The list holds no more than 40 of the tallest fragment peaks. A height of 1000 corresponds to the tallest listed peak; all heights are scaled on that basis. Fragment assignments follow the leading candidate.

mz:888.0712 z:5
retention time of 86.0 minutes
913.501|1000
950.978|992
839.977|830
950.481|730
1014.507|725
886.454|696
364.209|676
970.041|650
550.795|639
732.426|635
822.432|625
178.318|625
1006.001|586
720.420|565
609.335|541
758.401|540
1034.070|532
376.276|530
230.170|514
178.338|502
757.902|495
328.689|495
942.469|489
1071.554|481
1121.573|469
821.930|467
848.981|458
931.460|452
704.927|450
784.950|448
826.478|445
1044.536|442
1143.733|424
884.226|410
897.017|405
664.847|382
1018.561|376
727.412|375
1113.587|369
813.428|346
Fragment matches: y10^2 550.795 | y12^2 +LD 664.847 | y14^2 +SV 757.902 | y15^2 +Q 821.930 | y16^2 +E 886.454 | y17^2 +Q 950.481 | y18^2 +Q 1014.507 | y20^2 +TL 1121.573 | b4^2 328.689 | b5 +A 727.412 | b5^2 364.209 | b6 +V 826.478 | b9^2 +QQK[TMT6plex] 720.420 | b10^2 +E 784.950 | b11^2 +Q 848.981 | b12^2 +E 913.501 | b12^3 609.335 | b13^2 +L 970.041 | b14^2 +Q 1034.070 | y18-NH3^2 1006.001 | b11-H2O^2 839.977 | cleaved tag 230.170 | y14^2 M+1 758.401 | y15^2 M+1 822.432 | y17^2 M+1 950.978
Leading candidate: [TMT6plex]-AHAFAVQQK[TMT6plex]EQELQQTLQQEQSVLDQLRGEAEAAR (prob. 99%)
Chemical formula: C184[13C]8H313N55[15N]2O63
Calculated mass: 4435.3250 Da
Mass error: -1.2 ppm
Share of listed intensity explained: 68%
Source protein: Plectin (PLEC, Q15149)
Taxon: Homo sapiens
Measured neutral mass: 4435.320 Da

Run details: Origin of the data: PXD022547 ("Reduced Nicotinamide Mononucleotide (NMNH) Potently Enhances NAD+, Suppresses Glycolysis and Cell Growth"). The sample was sourced from Homo sapiens. Sample details: material: cultured cells. Enzyme: trypsin. Mass spectrometer Orbitrap Fusion Lumos, fragmentation HCD.